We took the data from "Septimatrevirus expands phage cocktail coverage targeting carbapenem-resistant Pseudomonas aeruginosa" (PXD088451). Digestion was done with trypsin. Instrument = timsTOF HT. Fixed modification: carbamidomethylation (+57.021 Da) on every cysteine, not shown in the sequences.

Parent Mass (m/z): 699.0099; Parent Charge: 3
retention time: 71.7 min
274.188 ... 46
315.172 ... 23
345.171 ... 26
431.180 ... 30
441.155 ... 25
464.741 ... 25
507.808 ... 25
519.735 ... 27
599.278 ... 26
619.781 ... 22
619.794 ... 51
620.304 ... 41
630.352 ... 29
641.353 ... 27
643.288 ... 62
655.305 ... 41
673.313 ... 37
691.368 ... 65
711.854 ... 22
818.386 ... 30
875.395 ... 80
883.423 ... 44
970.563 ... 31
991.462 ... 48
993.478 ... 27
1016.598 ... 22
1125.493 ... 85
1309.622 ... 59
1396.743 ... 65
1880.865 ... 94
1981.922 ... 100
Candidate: LTDDVELALSYGEYHDVR
Confidence in the match: 0.99
Modifications: none; Precursor error: +8.3 ppm; Share of listed intensity explained: 61%; Cleavages seen: 12 of 17; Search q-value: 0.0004
Marked peaks: 274.188 [y2], 345.171 [y5^2], 431.180 [int. TDDV], 519.735 [y8^2], 619.794 [y10^2], 655.305 [y11^2], 673.313 [b6], 711.854 [y12^2], 818.386 [y6], 875.395 [y7], 883.423 [y15^2], 991.462 [y17^2], 1125.493 [y9], 1309.622 [y11], 1880.865 [y16], 1981.922 [y17]